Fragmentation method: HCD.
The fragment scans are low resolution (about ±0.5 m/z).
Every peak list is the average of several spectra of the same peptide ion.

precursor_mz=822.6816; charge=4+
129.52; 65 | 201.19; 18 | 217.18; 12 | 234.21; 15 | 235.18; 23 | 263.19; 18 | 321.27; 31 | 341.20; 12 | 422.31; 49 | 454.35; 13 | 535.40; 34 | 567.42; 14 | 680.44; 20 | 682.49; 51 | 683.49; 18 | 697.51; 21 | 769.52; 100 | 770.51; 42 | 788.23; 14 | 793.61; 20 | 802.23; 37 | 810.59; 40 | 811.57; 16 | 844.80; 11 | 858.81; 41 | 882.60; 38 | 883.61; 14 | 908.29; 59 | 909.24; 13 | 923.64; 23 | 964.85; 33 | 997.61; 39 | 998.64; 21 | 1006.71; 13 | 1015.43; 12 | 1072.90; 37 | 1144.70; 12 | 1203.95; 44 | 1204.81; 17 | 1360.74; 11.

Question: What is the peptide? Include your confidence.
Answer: DLKPENILLQEDGHIVLTDFDLSFLTSSK
Confidence: 99%
Other possibilities: none found

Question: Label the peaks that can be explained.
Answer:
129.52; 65 n/a | 201.19; 18 a2 | 217.18; 12 y2-NH3 | 234.21; 15 y2 | 235.18; 23 n/a | 263.19; 18 n/a | 321.27; 31 y3 | 341.20; 12 n/a | 422.31; 49 y4 | 454.35; 13 b4 | 535.40; 34 y5 | 567.42; 14 n/a | 680.44; 20 b6-NH3 | 682.49; 51 y6 | 683.49; 18 y6 isotope | 697.51; 21 b6 | 769.52; 100 y7 | 770.51; 42 y7 isotope | 788.23; 14 n/a | 793.61; 20 n/a | 802.23; 37 b14++ | 810.59; 40 b7 | 811.57; 16 b7 isotope | 844.80; 11 n/a | 858.81; 41 b15++ | 882.60; 38 y8 | 883.61; 14 y8 isotope | 908.29; 59 b16++ | 909.24; 13 n/a | 923.64; 23 b8 | 964.85; 33 b17++ | 997.61; 39 y9 | 998.64; 21 y9 isotope | 1006.71; 13 n/a | 1015.43; 12 b18++ | 1072.90; 37 b19++ | 1144.70; 12 y10 | 1203.95; 44 b21++ | 1204.81; 17 n/a | 1360.74; 11 y12.